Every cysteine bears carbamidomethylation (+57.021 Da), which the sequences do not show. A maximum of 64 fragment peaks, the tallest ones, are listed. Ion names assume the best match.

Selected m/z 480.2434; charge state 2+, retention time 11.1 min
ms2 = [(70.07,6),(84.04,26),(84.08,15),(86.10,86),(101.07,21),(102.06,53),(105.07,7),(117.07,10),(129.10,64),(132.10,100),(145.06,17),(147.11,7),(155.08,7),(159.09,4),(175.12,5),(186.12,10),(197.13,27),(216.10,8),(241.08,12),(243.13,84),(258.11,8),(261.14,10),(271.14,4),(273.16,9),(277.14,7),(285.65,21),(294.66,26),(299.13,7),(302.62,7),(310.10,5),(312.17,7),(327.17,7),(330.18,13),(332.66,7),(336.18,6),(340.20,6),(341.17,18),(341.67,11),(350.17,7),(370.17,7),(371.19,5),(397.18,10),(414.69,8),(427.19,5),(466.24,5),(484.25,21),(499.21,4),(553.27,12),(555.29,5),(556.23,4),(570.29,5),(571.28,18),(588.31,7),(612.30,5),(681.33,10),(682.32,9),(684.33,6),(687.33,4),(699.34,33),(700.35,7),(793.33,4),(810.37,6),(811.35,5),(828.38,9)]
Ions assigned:
| m/z | ion |
|---|---|
| 132.10 | y1 |
| 261.14 | y2 |
| 687.33 | y7 |
| 145.06 | b2 |
| 273.16 | b3 |
| 330.18 | b4 |
| 484.25 | b6 |
| 571.28 | b7 |
| 699.34 | b8 |
| 350.17 | b8^2 |
| 828.38 | b9 |
| 414.69 | b9^2 |
| 243.13 | y2-H2O |
| 371.19 | y3-H2O |
| 612.30 | y6-H2O |
| 312.17 | b4-H2O |
| 466.24 | b6-H2O |
| 553.27 | b7-H2O |
| 277.14 | b7-H2O^2 |
| 681.33 | b8-H2O |
| 341.17 | b8-H2O^2 |
| 810.37 | b9-H2O |
| 811.35 | b9-NH3 |
| 117.07 | a2 |
| 155.08 | internal GP |
| 186.12 | internal GK |
| 216.10 | internal SQ |
| 258.11 | internal QE |
| 299.13 | internal GPGS |
| 340.20 | internal GKGP |
| 370.17 | internal PGSQ |
| 499.21 | internal PGSQE |
| 70.07 | imm(P) |
| 84.04 | imm(E-H2O) |
| 84.08 | imm(K-NH3) |
| 86.10 | imm(L/I) |
| 101.07 | imm(Q) |
| 102.06 | imm(E) |
Rank 1: SGKGPGSQEL, probability 0.99
Mods: none
Elemental formula: C39H66N12O16
Precursor error: +0.3 ppm
Intensity explained: 71%
Organism: Aspergillus brasiliensis
Observed mass: 958.472 Da

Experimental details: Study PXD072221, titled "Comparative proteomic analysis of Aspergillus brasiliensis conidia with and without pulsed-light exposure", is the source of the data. The biological source of the sample is Aspergillus brasiliensis CBS 101740. Experimental condition: strain: CBS 101740; material: conidia; treatment: pulsed light; dose: 1.24 J/cm2. Protein cleavage by trypsin. Note that the instrument was Q Exactive HF.